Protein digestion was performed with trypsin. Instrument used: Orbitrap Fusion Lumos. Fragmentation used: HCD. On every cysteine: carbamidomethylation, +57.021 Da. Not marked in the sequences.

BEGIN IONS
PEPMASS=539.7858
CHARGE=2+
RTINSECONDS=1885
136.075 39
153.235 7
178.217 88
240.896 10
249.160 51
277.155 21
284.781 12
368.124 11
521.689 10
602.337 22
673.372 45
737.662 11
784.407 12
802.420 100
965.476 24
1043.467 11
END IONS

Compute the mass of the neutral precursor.
The expression (m/z − 1.00728) × 2 evaluates to 1077.557 Da.

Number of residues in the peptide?
The peptide has 8 residues.

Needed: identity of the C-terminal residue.
Arginine, symbol R.

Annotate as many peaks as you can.
602.337 -> y4 | 673.372 -> y5 | 802.420 -> y6 | 965.476 -> y7 | 277.155 -> b2 | 784.407 -> y6-H2O | 249.160 -> a2 | 136.075 -> immonium Y

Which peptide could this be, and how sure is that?
IYEANAK(+114.04)R
Match confidence: 99%
Other possibilities: nothing close

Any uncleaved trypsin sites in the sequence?
Count: 0.

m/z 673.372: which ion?
For m/z 673.372, the assignment is y5: the last 5 residues (ANAKR), charge 1+.